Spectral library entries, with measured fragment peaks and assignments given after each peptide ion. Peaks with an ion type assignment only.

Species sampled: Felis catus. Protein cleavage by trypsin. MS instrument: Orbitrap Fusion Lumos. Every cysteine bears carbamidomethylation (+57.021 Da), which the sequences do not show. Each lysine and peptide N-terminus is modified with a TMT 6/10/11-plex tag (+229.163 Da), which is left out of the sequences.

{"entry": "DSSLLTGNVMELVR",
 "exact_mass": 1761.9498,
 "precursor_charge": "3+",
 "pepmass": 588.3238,
 "mzs": [172.072, 175.119, 230.170, 261.090, 273.119, 274.187, 370.245, 374.174, 387.271, 432.230, 491.266, 501.250, 516.314, 519.261, 604.350, 614.334, 632.344, 647.354, 717.434, 745.428, 846.475, 860.463, 900.457, 903.495, 917.485, 989.543, 1001.508, 1017.537, 1018.532, 1131.615],
 "intensities": [4.1, 27.1, 6.4, 7.9, 6.2, 5.1, 4.2, 5.2, 18.2, 5.5, 5.1, 11.2, 28.3, 52.1, 25.5, 7.0, 100.0, 74.1, 7.9, 46.9, 6.0, 21.3, 13.5, 7.9, 29.0, 5.2, 10.6, 15.1, 34.6, 4.1],
 "label": ["int GN", "y1", "intact tag", "int ME", "int TGN", "y2", "y3-NH3", "int MEL", "y3", "b2", "a3", "b3-H2O", "y4", "b3", "a4", "b4-H2O", "b4", "y5", "a5", "b5", "b6", "y7", "y8-NH3", "b7", "y8", "a8", "y9-NH3", "b8", "y9", "y10"]}
Est. probability: 99%

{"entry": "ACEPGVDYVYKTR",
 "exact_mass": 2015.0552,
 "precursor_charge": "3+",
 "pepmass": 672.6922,
 "mzs": [133.043, 136.075, 175.118, 230.170, 254.149, 301.207, 369.176, 398.747, 448.279, 461.238, 529.813, 562.284, 590.280, 666.684, 713.898, 744.352, 779.456, 796.488, 843.419, 858.436, 858.934, 878.524, 895.560, 921.466, 958.447, 1058.620, 1121.520, 1173.638, 1426.783],
 "intensities": [5.5, 25.9, 17.1, 46.3, 6.4, 11.8, 15.9, 8.2, 9.1, 13.8, 100.0, 18.3, 49.4, 6.4, 44.1, 28.9, 11.4, 15.6, 8.8, 10.9, 13.7, 9.0, 7.5, 19.0, 58.6, 10.6, 8.2, 16.3, 22.0],
 "label": ["immonium C(cam)", "immonium Y", "y1", "intact tag", "int PGV", "b1", "int PGVD", "y4++", "y5++", "b2", "y6++", "a3", "b3", "precursor-H2O+++", "y10++", "b5", "y4-NH3", "y4", "b6", "y12++", "y12++ iso1", "y5-NH3", "y5", "b12++", "b7", "y6", "b8", "y7", "y10"]}
Est. probability: 99%